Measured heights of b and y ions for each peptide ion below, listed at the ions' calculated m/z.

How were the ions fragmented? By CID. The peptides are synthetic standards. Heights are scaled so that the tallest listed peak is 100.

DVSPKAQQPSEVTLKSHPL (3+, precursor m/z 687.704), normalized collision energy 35
215.103 5 b2+
227.126 1 y4++
229.155 36 y2+
264.145 1 b5++
291.174 1 y5++
299.663 1 b6++
302.135 5 b3+
363.693 1 b7++
366.214 3 y3+
398.240 6 y7++
399.187 2 b4+
427.722 2 b8++
447.774 11 y8++
453.246 12 y4+
476.248 3 b9++
512.295 8 y9++
519.764 2 b10++
527.282 2 b5+
581.341 32 y5+
584.286 10 b11++
598.320 4 b6+
604.338 28 y11++
633.820 9 b12++
668.367 3 y12++
694.425 13 y6+
726.378 10 b7+
732.396 8 y13++
740.886 3 b14++
767.915 17 y14++
795.472 50 y7+
804.933 2 b15++
831.962 7 y15++
848.449 11 b16++
854.437 32 b8+
880.489 60 y16++
894.541 29 y8+
916.979 100 b17++
924.005 26 y17++
951.489 1 b9+
965.505 5 b18++
973.539 1 y18++
1023.583 10 y9+
1038.521 2 b10+
1110.615 5 y10+
1167.564 7 b11+
1207.668 13 y11+
1266.632 3 b12+
1335.727 1 y12+
1367.680 1 b13+
1463.785 1 y13+
1480.764 2 b14+
1534.822 1 y14+
1608.859 1 b15+
1662.917 1 y15+
1695.891 1 b16+

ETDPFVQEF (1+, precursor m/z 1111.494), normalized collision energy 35
346.124 1 b3+
423.187 9 y3+
443.177 1 b4+
522.256 5 y4+
590.246 5 b5+
669.324 1 y5+
689.314 72 b6+
766.377 73 y6+
817.373 62 b7+
881.404 15 y7+
946.415 100 b8+
982.452 1 y8+

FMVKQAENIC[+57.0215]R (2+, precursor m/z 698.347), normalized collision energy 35
279.116 33 b2+
335.150 11 y2+
346.163 2 y5++
353.191 1 b6++
378.185 9 b3+
381.682 1 y6++
445.711 3 y7++
448.234 5 y3+
474.734 1 b8++
506.280 7 b4+
509.759 43 y8++
531.276 1 b9++
559.293 53 y9++
562.277 51 y4+
611.291 2 b10++
634.338 46 b5+
691.319 30 y5+
705.375 3 b6+
762.356 73 y6+
834.418 15 b7+
890.415 100 y7+
948.461 3 b8+
1018.510 30 y8+
1061.545 6 b9+
1117.578 14 y9+
1221.575 9 b10+
1248.619 3 y10+

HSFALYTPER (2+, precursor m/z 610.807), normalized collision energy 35
175.119 2 y1+
225.098 28 b2+
304.162 1 y2+
333.166 1 y5++
360.179 1 b6++
372.167 9 b3+
401.214 17 y3+
425.227 4 y7++
443.204 16 b4+
459.229 1 b8++
498.761 1 y8++
502.262 25 y4+
542.277 1 y9++
556.288 27 b5+
665.325 51 y5+
719.351 17 b6+
778.409 39 y6+
820.399 12 b7+
849.446 57 y7+
917.452 1 b8+
996.515 100 y8+
1046.494 5 b9+
1083.547 56 y9+